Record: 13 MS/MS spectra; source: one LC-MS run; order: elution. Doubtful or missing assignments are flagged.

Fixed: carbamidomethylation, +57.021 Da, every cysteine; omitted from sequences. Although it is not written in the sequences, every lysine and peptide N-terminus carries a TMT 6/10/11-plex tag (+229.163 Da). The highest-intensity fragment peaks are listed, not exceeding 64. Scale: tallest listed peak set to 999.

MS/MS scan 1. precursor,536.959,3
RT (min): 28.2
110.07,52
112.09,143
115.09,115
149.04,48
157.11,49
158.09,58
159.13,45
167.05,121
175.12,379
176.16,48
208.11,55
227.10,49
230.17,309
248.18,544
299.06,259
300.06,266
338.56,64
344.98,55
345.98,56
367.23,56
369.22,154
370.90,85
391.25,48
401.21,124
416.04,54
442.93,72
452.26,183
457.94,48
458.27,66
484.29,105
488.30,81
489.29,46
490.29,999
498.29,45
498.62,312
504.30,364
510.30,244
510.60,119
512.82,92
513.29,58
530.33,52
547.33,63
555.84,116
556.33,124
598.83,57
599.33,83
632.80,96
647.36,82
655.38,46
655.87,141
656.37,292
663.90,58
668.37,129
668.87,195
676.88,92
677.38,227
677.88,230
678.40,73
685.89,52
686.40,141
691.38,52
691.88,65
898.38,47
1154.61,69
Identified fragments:
175.12,y1
504.30,precursor-H3PO4^3+
230.17,intact tag
112.09,R-NH3 immonium
401.21,y3
555.84,b7-H3PO4^2+
512.82,b6-NH3^2+
158.09,y1-NH3
513.29,b3-NH3
530.33,b3
157.11,y1-H2O
Candidates, best first:
1. GSRPGKS[Phospho]PER 90%

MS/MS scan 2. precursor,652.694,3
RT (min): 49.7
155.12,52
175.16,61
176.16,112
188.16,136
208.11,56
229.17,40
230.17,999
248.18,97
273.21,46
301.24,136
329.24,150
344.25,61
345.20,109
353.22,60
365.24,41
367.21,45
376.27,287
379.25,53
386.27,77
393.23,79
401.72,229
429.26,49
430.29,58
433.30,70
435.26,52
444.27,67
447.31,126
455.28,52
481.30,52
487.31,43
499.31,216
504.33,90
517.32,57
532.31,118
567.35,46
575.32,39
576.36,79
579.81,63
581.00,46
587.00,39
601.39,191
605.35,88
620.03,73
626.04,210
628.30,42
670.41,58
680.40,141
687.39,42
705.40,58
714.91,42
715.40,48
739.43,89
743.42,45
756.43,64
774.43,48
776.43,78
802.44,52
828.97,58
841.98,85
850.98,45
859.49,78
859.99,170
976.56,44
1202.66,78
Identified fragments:
230.17,intact tag
376.27,y1
499.31,b3-H3PO4
329.24,b1
680.40,y8^2+
301.24,a1
447.31,y2
576.36,y3
776.43,y5
620.03,precursor-H3PO4^3+
430.29,b2
705.40,y4
715.40,y9-H3PO4^2+ iso1
567.35,y6^2+
714.91,y9-H3PO4^2+
687.39,y4-H2O
Candidates, best first:
1. VTS[Phospho]PEKAEEAK 99%

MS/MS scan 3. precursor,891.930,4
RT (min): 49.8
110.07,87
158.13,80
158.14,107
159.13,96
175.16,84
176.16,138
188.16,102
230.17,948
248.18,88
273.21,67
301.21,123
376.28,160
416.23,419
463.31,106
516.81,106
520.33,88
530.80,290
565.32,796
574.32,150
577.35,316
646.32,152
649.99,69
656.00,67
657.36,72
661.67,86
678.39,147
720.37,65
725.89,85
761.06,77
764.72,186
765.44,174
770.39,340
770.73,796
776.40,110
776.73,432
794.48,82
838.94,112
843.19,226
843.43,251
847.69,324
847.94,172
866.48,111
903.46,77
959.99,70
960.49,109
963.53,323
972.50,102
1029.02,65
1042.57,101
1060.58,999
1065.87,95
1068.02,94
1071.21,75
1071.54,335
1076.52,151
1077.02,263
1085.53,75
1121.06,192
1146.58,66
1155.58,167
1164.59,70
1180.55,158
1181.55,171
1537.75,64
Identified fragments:
1060.58,y9
230.17,intact tag
565.32,b7-H3PO4^2+
416.23,b2
963.53,y8
577.35,y4
765.44,y6
376.28,y1
646.32,b4
678.39,y5
301.21,b1
866.48,y7
960.49,y17-H3PO4^2+ iso1
463.31,y2
520.33,y3
110.07,H immonium
725.89,b10-H3PO4^2+
657.36,b9-H3PO4^2+
959.99,y17-H3PO4^2+
273.21,a1
Candidates, best first:
1. ADTEGKS[Phospho]PSHSSSNRPFT[Phospho]PPTSTGGSK 25%
2. ADTEGKS[Phospho]PSHSSS[Phospho]NRPFTPPTSTGGSK 20%
3. ADTEGKS[Phospho]PSHSS[Phospho]SNRPFTPPTSTGGSK 20%
4. ADTEGKS[Phospho]PSHS[Phospho]SSNRPFTPPTSTGGSK 15%

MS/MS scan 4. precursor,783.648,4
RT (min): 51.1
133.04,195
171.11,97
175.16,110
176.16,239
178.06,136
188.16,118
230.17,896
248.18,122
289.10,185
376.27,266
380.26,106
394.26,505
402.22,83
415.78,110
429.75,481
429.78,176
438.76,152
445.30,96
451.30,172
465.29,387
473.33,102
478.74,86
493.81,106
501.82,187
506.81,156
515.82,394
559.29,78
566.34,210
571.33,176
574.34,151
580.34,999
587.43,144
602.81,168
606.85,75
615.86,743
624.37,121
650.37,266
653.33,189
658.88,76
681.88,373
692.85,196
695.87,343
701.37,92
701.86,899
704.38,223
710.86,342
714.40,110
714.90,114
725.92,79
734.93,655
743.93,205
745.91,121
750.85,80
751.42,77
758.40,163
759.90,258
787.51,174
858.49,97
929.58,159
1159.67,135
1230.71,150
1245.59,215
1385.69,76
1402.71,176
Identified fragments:
580.34,b7^2+
701.86,y12-H3PO4^2+
230.17,intact tag
615.86,b8^2+
394.26,b3^2+
429.75,y6-H3PO4^2+
515.82,b6^2+
465.29,b5^2+
695.87,b9^2+
376.27,y1
759.90,b10^2+
133.04,C(cam) immonium
653.33,y11-H3PO4^2+
289.10,internal CQ
571.33,b7-H2O^2+
1402.71,y12-H3PO4
429.78,b4^2+
787.51,b3
602.81,y10-H3PO4^2+
758.40,y13-H3PO4^2+
929.58,b5
506.81,b6-H2O^2+
574.34,y3-H3PO4
1230.71,b8
587.43,b1
1159.67,b7
858.49,y6-H3PO4
445.30,y2-H3PO4
478.74,y6^2+
750.85,y12^2+
559.29,y9-H3PO4^2+
606.85,b8-H2O^2+
Candidates, best first:
1. KAEAATEACQLPTSSGDAGRES[Phospho]K 99%

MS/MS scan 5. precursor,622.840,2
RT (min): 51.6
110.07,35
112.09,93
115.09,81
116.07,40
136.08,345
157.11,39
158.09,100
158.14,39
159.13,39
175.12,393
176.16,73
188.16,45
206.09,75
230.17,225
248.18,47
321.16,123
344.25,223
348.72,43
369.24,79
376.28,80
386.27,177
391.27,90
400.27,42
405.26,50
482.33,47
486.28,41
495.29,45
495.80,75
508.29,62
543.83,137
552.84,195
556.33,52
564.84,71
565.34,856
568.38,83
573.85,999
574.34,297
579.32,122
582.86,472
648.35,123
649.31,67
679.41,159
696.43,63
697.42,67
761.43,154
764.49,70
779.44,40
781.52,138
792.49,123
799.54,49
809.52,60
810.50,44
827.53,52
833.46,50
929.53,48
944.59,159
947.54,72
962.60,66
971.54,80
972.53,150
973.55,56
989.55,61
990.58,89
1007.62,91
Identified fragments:
573.85,precursor-H3PO4^2+
175.12,y1
136.08,Y immonium
230.17,intact tag
386.27,b1
761.43,y7-H3PO4
321.16,y2-NH3
648.35,b3-H2O
579.32,y5
158.09,y1-NH3
112.09,R-NH3 immonium
568.38,b3-H3PO4
696.43,b5-H3PO4
508.29,y4
809.52,b6-H3PO4
405.26,b6-H3PO4^2+
482.33,b2-NH3
348.72,b5-H3PO4^2+
157.11,y1-H2O
Candidates, best first:
1. RLS[Phospho]AGLYR 99%

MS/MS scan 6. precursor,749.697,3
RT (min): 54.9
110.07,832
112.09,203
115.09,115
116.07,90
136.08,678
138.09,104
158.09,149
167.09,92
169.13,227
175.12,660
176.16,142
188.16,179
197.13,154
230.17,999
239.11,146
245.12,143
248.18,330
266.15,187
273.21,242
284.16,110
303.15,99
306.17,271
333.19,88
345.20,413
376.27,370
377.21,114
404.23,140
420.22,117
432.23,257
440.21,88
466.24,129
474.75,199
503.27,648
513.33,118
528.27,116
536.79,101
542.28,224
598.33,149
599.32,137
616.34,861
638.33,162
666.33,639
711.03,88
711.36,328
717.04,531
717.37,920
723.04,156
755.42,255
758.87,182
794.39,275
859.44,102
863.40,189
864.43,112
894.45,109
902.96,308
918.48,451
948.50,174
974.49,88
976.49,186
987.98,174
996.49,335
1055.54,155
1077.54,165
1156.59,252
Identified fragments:
230.17,intact tag
717.37,precursor-H3PO4^3+ iso1
616.34,y6
110.07,H immonium
136.08,Y immonium
175.12,y1
503.27,b3
666.33,b4
717.04,precursor-H3PO4^3+
918.48,y8-NH3
345.20,b1
902.96,y16-H3PO4^2+
794.39,b5
432.23,b2
755.42,y7-NH3
1156.59,y10-NH3
169.13,internal PV-CO
112.09,R-NH3 immonium
863.40,b6-H3PO4
266.15,internal PVS-H2O
976.49,b7-H3PO4
1077.54,b8-H3PO4
638.33,a4
1055.54,y9-NH3
197.13,internal PV
598.33,y6-H2O
158.09,y1-NH3
239.11,internal TH
245.12,y2-NH3
404.23,a2
599.32,y6-NH3
420.22,y4
528.27,y9-NH3^2+
284.16,internal PVS
859.44,y15-H3PO4^2+
536.79,y9^2+
333.19,y3
Candidates, best first:
1. DSAYQS[Phospho]ITHYRPVSASR 95%

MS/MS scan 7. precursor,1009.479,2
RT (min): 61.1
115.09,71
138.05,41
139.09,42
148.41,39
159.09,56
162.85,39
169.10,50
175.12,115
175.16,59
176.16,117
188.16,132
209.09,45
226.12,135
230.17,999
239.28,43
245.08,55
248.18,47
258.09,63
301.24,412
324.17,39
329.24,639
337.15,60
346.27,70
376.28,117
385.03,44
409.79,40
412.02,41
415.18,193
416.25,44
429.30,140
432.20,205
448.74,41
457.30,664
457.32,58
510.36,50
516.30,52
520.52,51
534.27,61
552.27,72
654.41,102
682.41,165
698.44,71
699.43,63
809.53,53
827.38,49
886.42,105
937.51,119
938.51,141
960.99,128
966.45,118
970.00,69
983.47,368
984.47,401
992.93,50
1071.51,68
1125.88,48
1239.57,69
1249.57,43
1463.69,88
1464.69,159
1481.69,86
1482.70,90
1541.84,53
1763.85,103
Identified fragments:
230.17,intact tag
457.30,b2
329.24,b1
301.24,a1
984.47,y9 iso1
983.47,y9
432.20,y3
415.18,y3-NH3
682.41,b4
938.51,b6-H3PO4 iso1
429.30,a2
226.12,internal QP
937.51,b6-H3PO4
966.45,y9-NH3
175.12,y1
886.42,y8
654.41,a4
1463.69,y13-H3PO4
552.27,internal PPAGTQ
258.09,internal PC
159.09,W immonium
169.10,internal PA
Candidates, best first:
1. VQPQWS[Phospho]PPAGTQPCR 99%

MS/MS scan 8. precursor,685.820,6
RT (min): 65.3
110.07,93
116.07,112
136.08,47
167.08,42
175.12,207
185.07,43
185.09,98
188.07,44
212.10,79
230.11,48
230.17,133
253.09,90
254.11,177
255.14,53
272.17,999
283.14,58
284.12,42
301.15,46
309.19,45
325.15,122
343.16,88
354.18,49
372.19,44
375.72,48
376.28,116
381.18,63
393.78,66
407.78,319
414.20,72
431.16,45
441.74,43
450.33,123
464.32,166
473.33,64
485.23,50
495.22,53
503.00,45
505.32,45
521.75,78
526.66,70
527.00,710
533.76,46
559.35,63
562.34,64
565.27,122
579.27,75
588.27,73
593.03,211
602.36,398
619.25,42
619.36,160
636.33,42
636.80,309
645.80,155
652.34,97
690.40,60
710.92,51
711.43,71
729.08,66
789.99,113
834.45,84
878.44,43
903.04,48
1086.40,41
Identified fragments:
272.17,y2
527.00,b10^3+
602.36,b12^3+
407.78,b3^2+
175.12,y1
464.32,b4^2+
230.17,intact tag
789.99,b10^2+
652.34,internal PVSRPD
110.07,H immonium
253.09,internal HD
559.35,b11^3+
255.14,y2-NH3
495.22,internal EIHD
903.04,b12^2+
136.08,Y immonium
Candidates, best first:
1. KVQIPVSRPDPEPVS[Phospho]DNEEDSY[Phospho]DEEIHDPR 30%
2. KVQIPVSRPDPEPVSDNEEDS[Phospho]Y[Phospho]DEEIHDPR 20%
3. KVQIPVSRPDPEPVS[Phospho]DNEEDS[Phospho]YDEEIHDPR 10%

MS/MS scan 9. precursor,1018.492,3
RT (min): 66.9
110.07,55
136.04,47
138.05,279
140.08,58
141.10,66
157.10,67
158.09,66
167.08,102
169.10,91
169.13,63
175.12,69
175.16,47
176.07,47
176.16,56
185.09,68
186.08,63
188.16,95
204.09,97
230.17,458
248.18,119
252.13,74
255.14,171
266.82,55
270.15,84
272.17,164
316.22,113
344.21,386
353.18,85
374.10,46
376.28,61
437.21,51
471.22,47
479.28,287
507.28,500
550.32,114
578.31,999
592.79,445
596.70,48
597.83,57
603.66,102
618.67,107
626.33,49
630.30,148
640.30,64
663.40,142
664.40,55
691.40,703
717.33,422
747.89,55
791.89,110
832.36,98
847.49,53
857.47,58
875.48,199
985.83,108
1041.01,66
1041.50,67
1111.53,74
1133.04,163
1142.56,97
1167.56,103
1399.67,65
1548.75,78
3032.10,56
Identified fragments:
578.31,b3
691.40,b4
507.28,b2
230.17,intact tag
592.79,y10^2+
717.33,y6
344.21,b1
479.28,a2
875.48,b6
255.14,y2-NH3
272.17,y2
1133.04,y22-H3PO4^2+
630.30,y5
663.40,a4
550.32,a3
316.22,a1
985.83,precursor-H3PO4^3+
1167.56,y10-NH3
167.08,internal PS-H2O
832.36,y7
169.10,internal PA
353.18,internal PSPA
270.15,internal PAT
252.13,internal PAT-H2O
175.12,y1
185.09,internal PS
157.10,internal PS-CO
141.10,internal PA-CO
158.09,y1-NH3
1041.01,y20-H3PO4^2+
857.47,b6-H2O
847.49,a6
Candidates, best first:
1. NYALPSPATTEGGSLT[Phospho]PVRDSPCTPR 45%
2. NYALPSPAT[Phospho]TEGGSLTPVRDSPCTPR 15%
3. NYALPSPATTEGGS[Phospho]LTPVRDSPCTPR 15%
4. NYALPSPATT[Phospho]EGGSLTPVRDSPCTPR 10%

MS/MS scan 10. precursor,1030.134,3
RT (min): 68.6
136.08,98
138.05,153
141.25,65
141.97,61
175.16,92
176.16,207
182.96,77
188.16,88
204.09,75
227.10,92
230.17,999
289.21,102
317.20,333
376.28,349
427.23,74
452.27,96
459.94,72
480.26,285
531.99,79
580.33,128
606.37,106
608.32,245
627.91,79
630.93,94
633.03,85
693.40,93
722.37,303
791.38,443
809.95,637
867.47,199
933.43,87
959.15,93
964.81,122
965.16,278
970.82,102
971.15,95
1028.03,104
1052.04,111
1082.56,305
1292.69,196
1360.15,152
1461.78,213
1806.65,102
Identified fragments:
230.17,intact tag
809.95,y12^2+
791.38,b5-H3PO4
376.28,y1
317.20,b1
1082.56,y7
722.37,b4
480.26,b2
608.32,b3
867.47,y13^2+
1292.69,y9
580.33,a3
606.37,y3
289.21,a1
136.08,Y immonium
452.27,a2
693.40,y4
227.10,internal PE
Candidates, best first:
1. SYQNS[Phospho]PSS[Phospho]DDGIRPLPEYSTEK 50%
2. SYQNS[Phospho]PS[Phospho]SDDGIRPLPEYSTEK 45%

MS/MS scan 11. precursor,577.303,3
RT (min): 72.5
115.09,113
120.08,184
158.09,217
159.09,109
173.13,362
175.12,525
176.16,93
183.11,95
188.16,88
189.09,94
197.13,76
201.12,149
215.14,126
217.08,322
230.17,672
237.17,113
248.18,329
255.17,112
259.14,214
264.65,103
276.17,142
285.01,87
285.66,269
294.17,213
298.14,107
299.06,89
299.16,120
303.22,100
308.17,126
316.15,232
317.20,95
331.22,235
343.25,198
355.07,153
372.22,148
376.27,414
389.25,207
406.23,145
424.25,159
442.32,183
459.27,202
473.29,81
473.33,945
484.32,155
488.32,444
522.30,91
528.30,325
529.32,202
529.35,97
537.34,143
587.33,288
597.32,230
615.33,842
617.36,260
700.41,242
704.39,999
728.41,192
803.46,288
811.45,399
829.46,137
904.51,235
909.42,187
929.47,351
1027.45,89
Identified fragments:
704.39,y6
615.33,b4-H3PO4
230.17,intact tag
175.12,y1
488.32,y4
173.13,internal SL-CO
528.30,b3-H3PO4
217.08,internal SE
803.46,y7
617.36,y5
904.51,y8
331.22,b1
316.15,internal VSE
158.09,y1-NH3
259.14,y2-NH3
389.25,y3
459.27,b2
728.41,b5-H3PO4
909.42,b6-H2O
201.12,internal SL
372.22,y3-NH3
276.17,y2
829.46,b6-H3PO4
215.14,internal LT
298.14,internal VSE-H2O
303.22,a1
183.11,internal SL-H2O
189.09,internal SE-CO
197.13,internal LT-H2O
Candidates, best first:
1. TQS[Phospho]SLTVSEVLTR 95%

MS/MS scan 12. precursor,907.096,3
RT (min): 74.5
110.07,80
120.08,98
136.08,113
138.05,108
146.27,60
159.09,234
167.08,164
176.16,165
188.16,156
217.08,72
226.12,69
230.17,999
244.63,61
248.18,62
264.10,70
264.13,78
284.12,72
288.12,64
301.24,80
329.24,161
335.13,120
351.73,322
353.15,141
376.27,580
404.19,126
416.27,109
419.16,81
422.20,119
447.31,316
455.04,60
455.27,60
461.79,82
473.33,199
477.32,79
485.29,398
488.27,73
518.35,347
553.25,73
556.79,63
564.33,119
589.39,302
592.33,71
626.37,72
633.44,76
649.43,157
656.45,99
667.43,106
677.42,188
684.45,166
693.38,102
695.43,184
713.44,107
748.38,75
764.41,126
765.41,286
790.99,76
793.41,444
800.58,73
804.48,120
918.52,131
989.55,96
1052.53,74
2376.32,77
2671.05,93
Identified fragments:
230.17,intact tag
376.27,y1
793.41,b5
485.29,b3-H3PO4
518.35,y3
447.31,y2
589.39,y4
765.41,a5
695.43,b5-H3PO4
329.24,b1
918.52,y7
804.48,y6
416.27,b2
989.55,y8
419.16,internal AMTD
301.24,a1
288.12,internal TDA
Candidates, best first:
1. VSS[Phospho]PLPS[Phospho]PSAMTDAANSQAAAK 80%
2. VSS[Phospho]PLPSPS[Phospho]AMTDAANSQAAAK 10%
3. VSS[Phospho]PLPSPSAMT[Phospho]DAANSQAAAK 5%

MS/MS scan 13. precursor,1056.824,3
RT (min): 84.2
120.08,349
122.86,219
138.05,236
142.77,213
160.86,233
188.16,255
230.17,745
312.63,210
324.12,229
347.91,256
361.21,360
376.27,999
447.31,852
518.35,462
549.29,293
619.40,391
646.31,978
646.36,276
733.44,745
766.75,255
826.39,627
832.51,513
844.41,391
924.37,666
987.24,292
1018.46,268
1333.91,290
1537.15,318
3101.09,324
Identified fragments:
376.27,y1
646.31,b4-H3PO4
447.31,y2
230.17,intact tag
733.44,y5
924.37,b6-H2O
832.51,y6
518.35,y3
619.40,y4
844.41,b6-H3PO4
361.21,b1
120.08,F immonium
549.29,a3
Candidates, best first:
1. MSES[Phospho]PTPCSGSSFEETEALVNTAAK 85%

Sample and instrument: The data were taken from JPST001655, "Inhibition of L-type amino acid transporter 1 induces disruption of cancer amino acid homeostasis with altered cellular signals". The sample under study is from Homo sapiens. The sample: material: biliary tract cancer cells; strain: KKU-100; time: 30 min; extract: Fe(III)-IMAC phosphopeptide enrichment. Digestion protease: trypsin. Acquisition instrument: Q Exactive.